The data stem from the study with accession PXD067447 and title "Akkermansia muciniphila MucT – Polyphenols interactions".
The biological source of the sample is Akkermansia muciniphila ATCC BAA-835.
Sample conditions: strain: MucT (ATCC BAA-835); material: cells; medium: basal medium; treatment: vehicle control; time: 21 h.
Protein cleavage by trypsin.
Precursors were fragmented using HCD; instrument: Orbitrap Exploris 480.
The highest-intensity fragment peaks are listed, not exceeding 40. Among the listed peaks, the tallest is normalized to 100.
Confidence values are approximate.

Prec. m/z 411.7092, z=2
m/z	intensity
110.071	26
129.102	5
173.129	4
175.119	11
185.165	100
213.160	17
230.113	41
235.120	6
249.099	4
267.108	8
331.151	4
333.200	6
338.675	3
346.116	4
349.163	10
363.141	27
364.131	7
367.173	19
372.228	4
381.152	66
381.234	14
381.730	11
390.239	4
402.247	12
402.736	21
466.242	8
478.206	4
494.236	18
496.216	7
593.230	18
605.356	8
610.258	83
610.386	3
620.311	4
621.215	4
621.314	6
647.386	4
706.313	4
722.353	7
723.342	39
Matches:
* VINEHPN, probability 0.99
Formula: C35H55N11O12; Calculated mass: 821.4032 Da; Share of listed intensity explained: 76%; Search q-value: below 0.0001; Neutral mass: 821.404 Da; Residues whose order the peaks leave open: P6-N7
Peaks accounted for: 185.17 -> a2 | 610.26 -> y5 | 381.15 -> internal NEH | 230.11 -> y2 | 723.34 -> y6 | 363.14 -> internal NEH-H2O | 110.07 -> immonium H | 367.17 -> y3 | 494.24 -> internal INEH | 593.23 -> y5-NH3 | 213.16 -> b2 | 349.16 -> y3-H2O | 267.11 -> internal EH | 496.22 -> y4 | 235.12 -> internal HP | 706.31 -> y6-NH3 | 478.21 -> y4-H2O | 249.10 -> internal EH-H2O